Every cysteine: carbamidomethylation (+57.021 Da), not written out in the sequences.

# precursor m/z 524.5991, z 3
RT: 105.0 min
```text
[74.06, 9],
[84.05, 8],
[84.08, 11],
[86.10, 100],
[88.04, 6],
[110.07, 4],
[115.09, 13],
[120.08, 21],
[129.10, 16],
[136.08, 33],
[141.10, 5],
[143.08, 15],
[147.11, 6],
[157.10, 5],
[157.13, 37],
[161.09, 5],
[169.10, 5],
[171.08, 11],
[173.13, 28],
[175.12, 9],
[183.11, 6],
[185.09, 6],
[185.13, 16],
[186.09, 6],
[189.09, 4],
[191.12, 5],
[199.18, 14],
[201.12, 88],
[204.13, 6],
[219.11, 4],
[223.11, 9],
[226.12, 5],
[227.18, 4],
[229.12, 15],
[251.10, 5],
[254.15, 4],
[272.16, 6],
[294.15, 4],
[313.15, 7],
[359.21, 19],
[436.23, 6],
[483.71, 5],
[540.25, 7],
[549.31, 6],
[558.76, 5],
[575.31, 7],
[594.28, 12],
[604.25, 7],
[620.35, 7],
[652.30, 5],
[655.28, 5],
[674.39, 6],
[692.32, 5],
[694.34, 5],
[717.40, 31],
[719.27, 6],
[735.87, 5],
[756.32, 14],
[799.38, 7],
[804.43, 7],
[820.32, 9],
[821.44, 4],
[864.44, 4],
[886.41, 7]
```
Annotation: 147.11 [y1 +K], 74.06 [y1++], 204.13 [y2 +G], 558.76 [y9++], 594.28 [y10++ +A], 694.34 [y12++ +SI], 185.13 [b2 +AL], 272.16 [b3 +S], 129.10 [y1-H2O], 254.15 [b3-H2O], 157.13 [a2], 84.05 [imm(E-H2O)], 84.08 [imm(K-NH3)], 86.10 [imm(L/I)], 88.04 [imm(D)], 110.07 [imm(H)], 120.08 [imm(F)]
What it could be:
- ALSIAFEDHQQQGK, probable
Modified residues: none
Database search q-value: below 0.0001
Order not fixed by the main ion series: A1-L2, F6-Q12
Probable second peptide in the scan: AATSPALFNR [z=2] - 143.08 [b2], 175.12 [y1], 436.23 [y3], 549.31 [y4], 620.35 [y5], 717.40 [y6], 804.43 [y7]

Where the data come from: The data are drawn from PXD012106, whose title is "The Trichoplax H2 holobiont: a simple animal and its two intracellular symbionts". The material is from Trichoplax sp. H2. Sample conditions: material: whole animals. Protease: trypsin. Spectra were recorded on Q Exactive using HCD fragmentation.